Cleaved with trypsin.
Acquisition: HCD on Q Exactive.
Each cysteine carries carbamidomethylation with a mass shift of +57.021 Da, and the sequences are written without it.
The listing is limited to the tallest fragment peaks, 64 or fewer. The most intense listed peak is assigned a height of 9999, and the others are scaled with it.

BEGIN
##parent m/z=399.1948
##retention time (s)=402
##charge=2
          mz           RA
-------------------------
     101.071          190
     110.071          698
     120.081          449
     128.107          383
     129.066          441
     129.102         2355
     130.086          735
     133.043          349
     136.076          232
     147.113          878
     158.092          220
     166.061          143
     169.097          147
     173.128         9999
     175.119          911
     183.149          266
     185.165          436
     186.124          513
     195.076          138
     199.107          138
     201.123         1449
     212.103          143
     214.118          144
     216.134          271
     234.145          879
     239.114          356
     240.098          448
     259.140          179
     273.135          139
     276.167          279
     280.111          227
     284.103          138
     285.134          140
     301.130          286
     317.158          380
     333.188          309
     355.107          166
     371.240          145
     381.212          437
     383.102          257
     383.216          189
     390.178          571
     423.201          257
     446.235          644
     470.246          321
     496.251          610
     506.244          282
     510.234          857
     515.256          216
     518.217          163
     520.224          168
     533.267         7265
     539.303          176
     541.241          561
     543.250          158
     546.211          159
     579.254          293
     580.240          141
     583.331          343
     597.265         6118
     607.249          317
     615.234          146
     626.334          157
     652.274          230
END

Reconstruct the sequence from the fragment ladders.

The neutral mass is 796.375 Da for the 2+ precursor at m/z 399.1948.

y series read C-terminus first; origin at water plus a proton (19.018):
y1 175.119: +156.101 = R
y2 276.167: +101.048 = T
y3 423.201: +147.034 = M(+15.99)
y4 510.234: +87.033 = S
y5 597.265: +87.031 = S
From the end of the y ladder to the whole peptide (MH+): 200.12 = a mass that would fit L/I + S, or T + V

Reading, N- to C-terminus: <gap 200.12>SSM(+15.99)TR (unresolved stretches are given as masses).

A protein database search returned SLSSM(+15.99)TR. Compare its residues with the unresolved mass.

200.12: SL, 200.116 by calculation
Peptide mass: 796.375 Da (calculated).

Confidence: 99%
Fragment annotation:
  158.092 y1-17
  173.128 a2
  175.119 y1
  201.123 b2
  259.140 y2-17
  276.167 y2
  423.201 y3
  446.235 y4-64
  510.234 y4
  533.267 y5-64
  579.254 y5-18
  580.240 y5-17
  597.265 y5